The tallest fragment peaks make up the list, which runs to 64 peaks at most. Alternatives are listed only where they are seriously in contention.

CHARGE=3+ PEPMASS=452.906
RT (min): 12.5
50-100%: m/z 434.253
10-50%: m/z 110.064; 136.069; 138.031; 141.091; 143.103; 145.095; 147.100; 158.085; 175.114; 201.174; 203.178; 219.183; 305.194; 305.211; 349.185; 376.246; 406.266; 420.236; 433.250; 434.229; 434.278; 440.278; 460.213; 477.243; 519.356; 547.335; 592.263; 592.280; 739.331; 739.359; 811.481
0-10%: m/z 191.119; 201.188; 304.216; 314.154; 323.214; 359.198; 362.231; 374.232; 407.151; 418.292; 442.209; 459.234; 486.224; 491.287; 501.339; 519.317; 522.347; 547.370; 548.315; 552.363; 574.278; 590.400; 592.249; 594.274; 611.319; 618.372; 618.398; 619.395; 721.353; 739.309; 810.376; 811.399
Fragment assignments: y3 +SSR (349.185); y4 +Q (477.243); y5 +D (592.263); y6 +F (739.331); y7 +A (810.376); b1 +(+304.21)-E (434.253); b2 +I (547.335); b3 +A (618.372); y4-H2O (459.234); y4-NH3 (460.213); tag ion (305.211)
Rank 1: (+304.21)-EIAFDQSSR (firm)
Bonds covered: 6 of 8 | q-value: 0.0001 | Order not fixed by the main ion series: S7-R9

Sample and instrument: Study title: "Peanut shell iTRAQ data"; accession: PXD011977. The sample was prepared from Arachis hypogaea. Conditions of this sample: run type: fraction series; material: shell; extract: high-pH reversed-phase peptide fraction; itraq channels: mixed treatment conditions. The protease used was trypsin. Acquisition was done on TripleTOF 5600.